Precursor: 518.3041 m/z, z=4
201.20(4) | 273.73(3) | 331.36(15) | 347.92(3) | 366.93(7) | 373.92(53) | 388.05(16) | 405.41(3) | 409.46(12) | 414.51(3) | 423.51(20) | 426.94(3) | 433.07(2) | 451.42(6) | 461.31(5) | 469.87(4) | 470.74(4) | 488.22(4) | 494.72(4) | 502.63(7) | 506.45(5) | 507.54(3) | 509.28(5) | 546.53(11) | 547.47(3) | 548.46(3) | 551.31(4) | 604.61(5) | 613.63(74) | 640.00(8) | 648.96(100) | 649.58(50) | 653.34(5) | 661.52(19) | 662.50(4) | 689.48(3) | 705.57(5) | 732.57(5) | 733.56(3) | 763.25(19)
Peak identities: 613.63 [y7++], 409.46 [y7+++], 648.96 [y8++], 705.57 [y9++], 763.25 [y10++], 546.53 [b2], 661.52 [b3], 331.36 [b3++], 388.05 [b4++], 423.51 [b5++], 732.57 [b10++], 547.47 [b2 M+1], 662.50 [b3 M+1]
Best hit: IK[TMTpro]DIAWTEDSK[TMTpro]R
Confidence in the match: 99%
Chemical formula: C80[13C]14H154N20[15N]4O27; Error: +5.1 ppm; From protein: WD repeat-containing protein 1 (WDR1, O75083); Position in protein: 105-116; Organism: Homo sapiens; Neutral mass: 2069.187 Da; Residues the ladder does not order: I1-K2, W6-S10, K11-R12

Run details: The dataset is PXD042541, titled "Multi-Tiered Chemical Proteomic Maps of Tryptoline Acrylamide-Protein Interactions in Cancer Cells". This one is from Homo sapiens. The sample: strain: Ramos; material: cells. The peptides result from digestion with trypsin. For these spectra the fragmentation method was CID. Fragments were measured at unit resolution, so match them within 0.5 m/z.